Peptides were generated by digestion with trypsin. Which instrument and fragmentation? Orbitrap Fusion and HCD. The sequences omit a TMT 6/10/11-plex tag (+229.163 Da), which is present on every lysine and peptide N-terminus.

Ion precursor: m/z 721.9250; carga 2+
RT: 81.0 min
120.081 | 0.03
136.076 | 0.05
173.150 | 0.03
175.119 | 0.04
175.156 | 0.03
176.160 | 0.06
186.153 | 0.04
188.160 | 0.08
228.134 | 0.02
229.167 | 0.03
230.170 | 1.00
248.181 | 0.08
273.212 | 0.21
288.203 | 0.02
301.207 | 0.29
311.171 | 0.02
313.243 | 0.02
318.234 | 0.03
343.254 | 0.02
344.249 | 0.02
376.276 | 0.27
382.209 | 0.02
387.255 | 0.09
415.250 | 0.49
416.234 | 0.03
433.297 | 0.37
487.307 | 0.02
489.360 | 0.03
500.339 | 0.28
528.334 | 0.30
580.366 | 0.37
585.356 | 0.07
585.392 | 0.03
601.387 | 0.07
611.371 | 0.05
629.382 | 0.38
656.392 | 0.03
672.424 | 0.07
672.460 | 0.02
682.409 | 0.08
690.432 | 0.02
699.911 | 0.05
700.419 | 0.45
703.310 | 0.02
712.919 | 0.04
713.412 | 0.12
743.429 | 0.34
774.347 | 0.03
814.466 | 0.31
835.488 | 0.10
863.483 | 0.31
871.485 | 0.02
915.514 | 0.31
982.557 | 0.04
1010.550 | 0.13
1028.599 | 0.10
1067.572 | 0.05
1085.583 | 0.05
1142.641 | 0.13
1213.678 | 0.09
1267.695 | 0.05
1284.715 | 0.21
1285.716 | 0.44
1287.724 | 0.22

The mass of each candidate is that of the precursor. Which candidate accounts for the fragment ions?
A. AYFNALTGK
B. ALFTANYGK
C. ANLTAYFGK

C

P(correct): 0.99
Marked peaks: y1 (376.28); y2 (433.30); y3 (580.37); y4 (743.43); y5 (814.47); y6 (915.51); y7 (1028.60); y8 (1142.64); b1 (301.21); b2 (415.25); b3 (528.33); b4 (629.38); b5 (700.42); b6 (863.48); b7 (1010.55); b8 (1067.57); b4-18 (611.37); b5-18 (682.41); a1 (273.21); a2 (387.26); a3 (500.34); a4 (601.39); a5 (672.42); a6 (835.49); a7 (982.56); precursor-18^2 (712.92); precursor-17^2 (713.41); internal NL (228.13); Imm-F (120.08); Imm-Y (136.08); whole tag (230.17)